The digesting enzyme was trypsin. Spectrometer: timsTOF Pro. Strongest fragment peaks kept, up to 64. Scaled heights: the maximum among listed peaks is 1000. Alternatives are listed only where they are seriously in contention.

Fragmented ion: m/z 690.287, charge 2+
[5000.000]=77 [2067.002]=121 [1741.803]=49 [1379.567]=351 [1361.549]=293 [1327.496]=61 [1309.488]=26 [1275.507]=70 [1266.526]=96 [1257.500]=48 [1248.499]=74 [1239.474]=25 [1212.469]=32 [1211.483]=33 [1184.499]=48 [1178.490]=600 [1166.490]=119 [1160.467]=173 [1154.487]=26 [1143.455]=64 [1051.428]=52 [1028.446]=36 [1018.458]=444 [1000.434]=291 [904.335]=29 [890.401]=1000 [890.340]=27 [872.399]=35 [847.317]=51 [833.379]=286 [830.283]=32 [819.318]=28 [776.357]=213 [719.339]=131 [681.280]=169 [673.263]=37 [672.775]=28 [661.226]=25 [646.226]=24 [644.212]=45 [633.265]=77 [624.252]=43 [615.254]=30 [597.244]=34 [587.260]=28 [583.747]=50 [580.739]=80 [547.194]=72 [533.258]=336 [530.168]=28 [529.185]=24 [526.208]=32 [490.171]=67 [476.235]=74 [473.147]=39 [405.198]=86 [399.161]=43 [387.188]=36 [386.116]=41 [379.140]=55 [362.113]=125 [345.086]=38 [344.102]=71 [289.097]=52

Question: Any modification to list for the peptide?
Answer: Yes, this peptide has carbamidomethylation on C3.

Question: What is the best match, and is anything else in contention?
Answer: NSC[Carbamidomethyl]QGGGWGAEEK
Confidence: 99%

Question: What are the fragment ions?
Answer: internal C[Carbamidomethyl]Q 289.10, b3-H2O 344.10, b3-NH3 345.09, b3 362.11, y3-H2O 387.19, y3 405.20, b4-NH3 473.15, y4 476.24, b4 490.17, b5-H2O 529.19, b5-NH3 530.17, y5 533.26, b5 547.19, y11-H2O²⁺ 580.74, y12²⁺ 633.27, b7-NH3 644.21, p-H2O²⁺ 681.28, y6 719.34, y7 776.36, a8 819.32, b8-NH3 830.28, y8 833.38, b8 847.32, y9-H2O 872.40, y9 890.40, b9 904.34, y10 1018.46, y11 1178.49, y12-NH3 1248.50, p 1379.57

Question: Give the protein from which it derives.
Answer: Galectin (EDS130_LOCUS32079, A0A815FGD0, Adineta ricciae), residues 209 to 221; number of other genes with the same peptide: 15.

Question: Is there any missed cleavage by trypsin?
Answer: None.

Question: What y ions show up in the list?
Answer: y3, y4, y5, y6, y7, y8, y9, y10, y11 and y12.